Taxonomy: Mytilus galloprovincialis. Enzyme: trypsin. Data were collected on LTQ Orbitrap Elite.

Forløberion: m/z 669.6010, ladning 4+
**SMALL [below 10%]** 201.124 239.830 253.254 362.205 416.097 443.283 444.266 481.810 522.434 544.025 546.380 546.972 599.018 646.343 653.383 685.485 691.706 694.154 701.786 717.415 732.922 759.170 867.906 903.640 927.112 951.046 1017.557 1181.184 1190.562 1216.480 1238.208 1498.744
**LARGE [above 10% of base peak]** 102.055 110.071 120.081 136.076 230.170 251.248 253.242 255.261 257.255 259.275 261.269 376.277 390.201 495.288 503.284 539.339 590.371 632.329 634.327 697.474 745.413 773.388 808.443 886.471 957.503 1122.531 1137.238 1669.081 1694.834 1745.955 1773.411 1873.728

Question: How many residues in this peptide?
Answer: Its length is 16 residues.

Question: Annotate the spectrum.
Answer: 102.055 (imm(E)), 120.081 (imm(F)), 136.076 (imm(Y)), 230.170 (cleaved tag), 362.205 (a1), 376.277 (y1), 390.201 (b1), 503.284 (b2), 539.339 (y2), 632.329 (b3), 653.383 (y3), 717.415 (a4), 745.413 (b4), 1122.531 (b7)

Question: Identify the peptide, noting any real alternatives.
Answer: [TMT6plex]-C[Carbamidomethyl]IELFDDIAEDK[TMT6plex]DNYK[TMT6plex]
ID confidence: 0.99

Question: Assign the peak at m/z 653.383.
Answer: You are looking at y3 at m/z 653.383, which corresponds to the last 3 residues (NYK), charge 1+.

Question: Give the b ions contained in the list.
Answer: b1, b2, b3, b4 and b7.

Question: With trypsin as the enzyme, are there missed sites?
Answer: Total missed: 1 (after K12).